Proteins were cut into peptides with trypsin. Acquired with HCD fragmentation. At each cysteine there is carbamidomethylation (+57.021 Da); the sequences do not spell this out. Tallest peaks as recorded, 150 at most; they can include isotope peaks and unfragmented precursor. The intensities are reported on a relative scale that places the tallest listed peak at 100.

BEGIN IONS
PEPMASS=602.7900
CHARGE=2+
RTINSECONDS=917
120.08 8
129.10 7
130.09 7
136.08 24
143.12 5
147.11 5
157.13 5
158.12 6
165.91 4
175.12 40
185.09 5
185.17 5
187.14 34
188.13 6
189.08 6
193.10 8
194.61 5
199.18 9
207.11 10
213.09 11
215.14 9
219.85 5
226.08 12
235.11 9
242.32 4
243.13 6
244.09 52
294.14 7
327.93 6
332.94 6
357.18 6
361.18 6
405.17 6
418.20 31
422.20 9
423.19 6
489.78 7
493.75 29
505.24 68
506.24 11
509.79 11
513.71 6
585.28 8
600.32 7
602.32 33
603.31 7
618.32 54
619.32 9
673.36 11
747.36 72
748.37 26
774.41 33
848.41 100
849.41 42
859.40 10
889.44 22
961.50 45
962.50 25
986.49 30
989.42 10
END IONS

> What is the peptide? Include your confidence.
* ENLTELSGGQ[Deamidated]R (prob. 90%)

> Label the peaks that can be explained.
175.12 y(1), 361.18 y(3), 418.20 y(4), 505.24 y(5), 618.32 y(6), 747.36 y(7), 848.41 y(8), 961.50 y(9), 244.09 b(2), 357.18 b(3), 226.08 b(2)-H2O, 187.14 int. LT-CO, 215.14 int. LT, 243.13 int. EL, 506.24 y(5) isotope, 619.32 y(6) isotope, 748.37 y(7) isotope, 849.41 y(8) isotope, 962.50 y(9) isotope